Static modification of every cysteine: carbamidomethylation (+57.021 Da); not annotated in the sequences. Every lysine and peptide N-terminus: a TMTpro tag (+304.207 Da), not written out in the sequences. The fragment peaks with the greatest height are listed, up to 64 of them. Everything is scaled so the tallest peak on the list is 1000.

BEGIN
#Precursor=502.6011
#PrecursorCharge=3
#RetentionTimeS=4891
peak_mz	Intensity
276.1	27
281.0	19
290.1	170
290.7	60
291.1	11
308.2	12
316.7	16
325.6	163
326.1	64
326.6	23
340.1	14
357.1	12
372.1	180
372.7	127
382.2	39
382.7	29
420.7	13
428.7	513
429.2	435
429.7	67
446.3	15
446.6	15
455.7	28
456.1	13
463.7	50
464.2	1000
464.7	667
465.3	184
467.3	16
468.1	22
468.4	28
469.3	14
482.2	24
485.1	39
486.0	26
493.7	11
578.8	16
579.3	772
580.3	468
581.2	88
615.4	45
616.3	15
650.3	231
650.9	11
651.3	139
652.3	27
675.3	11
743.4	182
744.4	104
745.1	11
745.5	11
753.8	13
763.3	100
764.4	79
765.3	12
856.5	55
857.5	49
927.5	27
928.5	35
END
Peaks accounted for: 482.2 -> y3; 579.3 -> y4; 290.1 -> y4 2+; 650.3 -> y5; 325.6 -> y5 2+; 763.3 -> y6; 382.2 -> y6 2+; 468.4 -> b1; 615.4 -> b2; 743.4 -> b3; 372.1 -> b3 2+; 856.5 -> b4; 428.7 -> b4 2+; 927.5 -> b5; 464.7 -> b5 2+; 616.3 -> b2 isotope; 744.4 -> b3 isotope
Proposed sequence: YFQIAPCFR, 99%
Mods: only the fixed ones; Elemental formula: C65[13C]7H105N15[15N]2O16S; Backbone bonds with an ion: 6 of 8; Source protein: Aspartate--tRNA ligase (aspS, A0ABY3WCB5); Residues: 213-221; Taxon: Streptomyces formicae; Order not shown by the fragments: C7-R9

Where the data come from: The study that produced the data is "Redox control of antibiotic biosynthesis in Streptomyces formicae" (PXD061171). The sample was sourced from Streptomyces formicae. Sample details: material: whole-cell biomass; medium: SFM agar; time: 5 days growth. Proteolysis: trypsin. Spectra were acquired by CID fragmentation; the instrument was Orbitrap Eclipse. Expect fragment mass errors of up to 0.5 m/z.